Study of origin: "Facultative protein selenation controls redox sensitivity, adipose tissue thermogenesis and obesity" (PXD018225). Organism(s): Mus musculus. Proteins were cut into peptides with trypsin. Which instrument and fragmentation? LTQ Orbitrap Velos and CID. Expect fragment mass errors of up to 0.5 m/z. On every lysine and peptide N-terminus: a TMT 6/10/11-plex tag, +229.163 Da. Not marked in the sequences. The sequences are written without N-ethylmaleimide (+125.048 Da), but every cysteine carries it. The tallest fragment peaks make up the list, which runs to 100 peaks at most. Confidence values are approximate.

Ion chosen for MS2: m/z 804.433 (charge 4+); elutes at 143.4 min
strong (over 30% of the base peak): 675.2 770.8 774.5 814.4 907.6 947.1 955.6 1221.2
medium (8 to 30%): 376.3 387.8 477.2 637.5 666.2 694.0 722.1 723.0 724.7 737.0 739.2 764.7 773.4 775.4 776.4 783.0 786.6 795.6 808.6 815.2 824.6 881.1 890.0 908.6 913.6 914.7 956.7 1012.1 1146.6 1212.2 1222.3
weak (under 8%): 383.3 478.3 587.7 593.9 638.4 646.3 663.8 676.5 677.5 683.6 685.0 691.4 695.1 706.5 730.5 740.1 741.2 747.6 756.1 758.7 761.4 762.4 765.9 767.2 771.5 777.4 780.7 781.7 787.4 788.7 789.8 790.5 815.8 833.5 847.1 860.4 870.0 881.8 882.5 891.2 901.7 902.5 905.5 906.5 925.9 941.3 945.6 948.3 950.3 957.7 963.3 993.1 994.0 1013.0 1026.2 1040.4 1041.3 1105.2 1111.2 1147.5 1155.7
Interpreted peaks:
774.5	y5
955.6	b15²⁺
1221.2	b20²⁺
1012.1	b16²⁺
477.2	y2
881.1	b14-H2O²⁺
1146.6	b19-H2O²⁺
890.0	b14²⁺
1212.2	b20-H2O²⁺
376.3	y1
824.6	b13-H2O²⁺ or y20-H2O³⁺
387.8	y5²⁺
905.5	y6
478.3	y2+i
Ranking:
- GLQVVEHACSVTSLMLGETMPSITK (0.99)
Mods: only the fixed ones
Calculated monoisotopic mass: 3213.6853 Da
Share of listed intensity explained: 31%
Source protein: Methylmalonate-semialdehyde/malonate-semialdehyde dehydrogenase [acylating], mitochondrial (Aldh6a1, Q9EQ20)
Location: 141-165
Organism: Mus musculus
Observed mass: 3213.703 Da
Residues whose order the peaks leave open: G1-L14, G17-T19, P21-I23